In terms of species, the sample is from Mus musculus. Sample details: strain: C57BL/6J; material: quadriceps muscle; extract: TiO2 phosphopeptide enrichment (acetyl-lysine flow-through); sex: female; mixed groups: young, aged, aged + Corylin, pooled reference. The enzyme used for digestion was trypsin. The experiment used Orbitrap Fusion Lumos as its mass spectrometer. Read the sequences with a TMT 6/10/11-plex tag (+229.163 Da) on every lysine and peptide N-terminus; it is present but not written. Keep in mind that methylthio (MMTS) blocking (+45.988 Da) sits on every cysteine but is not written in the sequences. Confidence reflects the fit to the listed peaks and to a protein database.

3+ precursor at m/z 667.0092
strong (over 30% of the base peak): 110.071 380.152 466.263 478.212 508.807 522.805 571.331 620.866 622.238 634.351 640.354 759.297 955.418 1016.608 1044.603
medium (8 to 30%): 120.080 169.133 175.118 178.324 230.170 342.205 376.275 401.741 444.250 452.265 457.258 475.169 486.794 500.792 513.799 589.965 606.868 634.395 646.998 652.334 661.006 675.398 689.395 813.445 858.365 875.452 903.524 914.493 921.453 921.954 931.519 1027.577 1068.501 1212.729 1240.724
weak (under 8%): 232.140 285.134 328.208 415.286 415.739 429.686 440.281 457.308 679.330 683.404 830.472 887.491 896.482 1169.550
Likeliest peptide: ARPEFTLPVHFY[+79.9663]GR
Posterior probability: 99%
Mods: phosphorylation on Y12
Molecular formula: C88[13C]4H137N23[15N]O24P
Calculated monoisotopic mass: 1998.0080 Da
Matched intensity: 75%
Residues whose order the peaks leave open: A1-R2, P3-E4
Assignments:
- y7, 955.418
- y5, 759.297
- y4, 622.238
- y5++, 380.152
- b7++, 522.805
- prec-H3PO4+++, 634.351
- y7++, 478.212
- b6++, 466.263
- a7, 1016.608
- b9++, 620.866
- b8++, 571.331
- b7, 1044.603
- imm(H), 110.071
- prec-H2O+++, 661.006
- y6, 858.365
- a9, 1212.729
- b9, 1240.724
- b6, 931.519
- b10++, 689.395
- intact tag, 230.170
- y3, 475.169
- b4++, 342.205
- b6-H2O++, 457.258
- b6-NH3, 914.493
- imm(F), 120.080
- y1, 175.118
- b7-H2O++, 513.799
- y8, 1068.501
- a6, 903.524
- b5-NH3, 813.445
- b7-NH3, 1027.577
- b2-NH3, 440.281
- b5++, 415.739
- y6++, 429.686
- b4, 683.404
- internal HF, 285.134
- b2, 457.308
- y2, 232.140
- y9, 1169.550
- b5, 830.472